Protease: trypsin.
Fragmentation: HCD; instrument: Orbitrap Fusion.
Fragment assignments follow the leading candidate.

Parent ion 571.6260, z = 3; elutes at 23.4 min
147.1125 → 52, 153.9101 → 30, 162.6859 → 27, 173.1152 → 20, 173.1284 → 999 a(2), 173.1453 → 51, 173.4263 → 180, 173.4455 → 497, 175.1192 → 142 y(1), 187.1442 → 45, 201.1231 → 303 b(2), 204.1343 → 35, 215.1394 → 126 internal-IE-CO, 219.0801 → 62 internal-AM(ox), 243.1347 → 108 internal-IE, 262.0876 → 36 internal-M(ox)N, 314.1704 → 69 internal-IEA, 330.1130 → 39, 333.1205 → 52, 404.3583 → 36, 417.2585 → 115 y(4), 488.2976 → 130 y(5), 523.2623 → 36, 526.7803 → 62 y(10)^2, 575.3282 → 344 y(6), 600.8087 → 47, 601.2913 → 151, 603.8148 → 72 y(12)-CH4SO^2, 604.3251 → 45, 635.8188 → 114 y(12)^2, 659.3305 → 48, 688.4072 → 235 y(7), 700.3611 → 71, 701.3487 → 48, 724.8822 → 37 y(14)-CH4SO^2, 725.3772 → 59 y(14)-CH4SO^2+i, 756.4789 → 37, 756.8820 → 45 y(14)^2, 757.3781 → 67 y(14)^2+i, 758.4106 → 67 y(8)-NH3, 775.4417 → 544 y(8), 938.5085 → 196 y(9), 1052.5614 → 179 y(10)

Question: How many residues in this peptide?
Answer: 16 residues long.

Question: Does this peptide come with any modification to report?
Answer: Yes. To report: oxidation on M6.

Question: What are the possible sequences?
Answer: TVIEAM(ox)NYSLSAGGKR
Reliability: near certain, 99%
Close rivals: none close

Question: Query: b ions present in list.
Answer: b2.

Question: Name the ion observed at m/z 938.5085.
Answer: For m/z 938.5085, the assignment is y(9): the last 9 residues (YSLSAGGKR), charge 1+.

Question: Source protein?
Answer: Farnesyl diphosphate synthase (ispA, Q18B64), residues 31 to 46.

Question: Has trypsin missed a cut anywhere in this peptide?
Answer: Missed after K15; count 1.